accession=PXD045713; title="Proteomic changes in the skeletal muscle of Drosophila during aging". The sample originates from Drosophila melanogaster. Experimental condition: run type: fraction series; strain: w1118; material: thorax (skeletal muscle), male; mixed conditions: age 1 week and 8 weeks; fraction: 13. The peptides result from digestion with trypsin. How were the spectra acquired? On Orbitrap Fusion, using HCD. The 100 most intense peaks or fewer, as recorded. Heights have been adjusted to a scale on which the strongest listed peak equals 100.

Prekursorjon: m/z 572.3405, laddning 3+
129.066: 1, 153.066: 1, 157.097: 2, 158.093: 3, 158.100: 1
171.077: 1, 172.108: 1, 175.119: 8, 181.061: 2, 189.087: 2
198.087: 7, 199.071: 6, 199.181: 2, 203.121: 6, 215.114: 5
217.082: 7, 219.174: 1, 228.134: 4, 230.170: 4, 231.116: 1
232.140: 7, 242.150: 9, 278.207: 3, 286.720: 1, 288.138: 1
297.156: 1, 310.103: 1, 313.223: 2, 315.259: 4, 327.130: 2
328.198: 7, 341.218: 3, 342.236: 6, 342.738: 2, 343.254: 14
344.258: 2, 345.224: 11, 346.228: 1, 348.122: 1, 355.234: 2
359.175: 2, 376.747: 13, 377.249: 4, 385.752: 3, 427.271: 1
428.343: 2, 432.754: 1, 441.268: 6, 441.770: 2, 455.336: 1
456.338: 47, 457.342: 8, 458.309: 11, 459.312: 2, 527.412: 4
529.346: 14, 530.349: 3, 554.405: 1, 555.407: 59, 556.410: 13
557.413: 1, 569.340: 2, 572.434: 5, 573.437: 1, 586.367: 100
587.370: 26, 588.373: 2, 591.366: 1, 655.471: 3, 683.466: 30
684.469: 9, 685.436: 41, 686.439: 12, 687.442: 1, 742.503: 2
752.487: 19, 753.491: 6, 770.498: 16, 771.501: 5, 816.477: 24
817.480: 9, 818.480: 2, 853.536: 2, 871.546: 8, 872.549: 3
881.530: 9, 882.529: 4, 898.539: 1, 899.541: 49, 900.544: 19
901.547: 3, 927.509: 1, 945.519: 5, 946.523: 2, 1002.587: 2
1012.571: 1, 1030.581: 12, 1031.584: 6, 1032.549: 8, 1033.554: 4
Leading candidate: (tmt)-ILVQSEMVGAIIGR (99%)
Mods: a TMT 6/10/11-plex tag on the N-terminus
Chemical formula: C73[13C]4H136N19[15N]O21S
Precursor mass error: -1.0 ppm
Intensity explained: 90%
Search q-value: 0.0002
Organism: Drosophila melanogaster
Order not fixed by the main ion series: none
Matched peaks:
mz,ion
129.07,int(GA)
157.10,int(VG)
158.09,y1-17
175.12,y1
189.09,int(SE-28)
199.07,int(SE-18)
203.12,int(MV-28)
215.11,y2-17
217.08,int(SE)
228.13,int(VQ)
230.17,intact tag
231.12,int(MV)
232.14,y2
242.15,int(GAI)
288.14,int(MVG)
315.26,a1
328.20,y3-17
341.22,int(LVQ)
343.25,b1
344.26,b1 isotope
345.22,y3
346.23,y3 isotope
348.12,int(SEM)
355.23,int(GAII)
359.18,int(MVGA)
428.34,a2
456.34,b2
457.34,b2 isotope
458.31,y4
459.31,y4 isotope
527.41,a3
529.35,y5
530.35,y5 isotope
555.41,b3
556.41,b3 isotope
557.41,b3 2nd isotope
569.34,y6-17
586.37,y6
587.37,y6 isotope
588.37,y6 2nd isotope
655.47,a4
683.47,b4
684.47,b4 isotope
685.44,y7
686.44,y7 isotope
687.44,y7 2nd isotope
742.50,a5
752.49,b5-18
753.49,b5-18 isotope
770.50,b5
771.50,b5 isotope
816.48,y8
817.48,y8 isotope
818.48,y8 2nd isotope
871.55,a6
872.55,a6 isotope
881.53,b6-18
882.53,b6-18 isotope
899.54,b6
900.54,b6 isotope
901.55,b6 2nd isotope
927.51,y9-18
945.52,y9
946.52,y9 isotope
1002.59,a7
1012.57,b7-18
1030.58,b7
1031.58,b7 isotope
1032.55,y10
1033.55,y10 isotope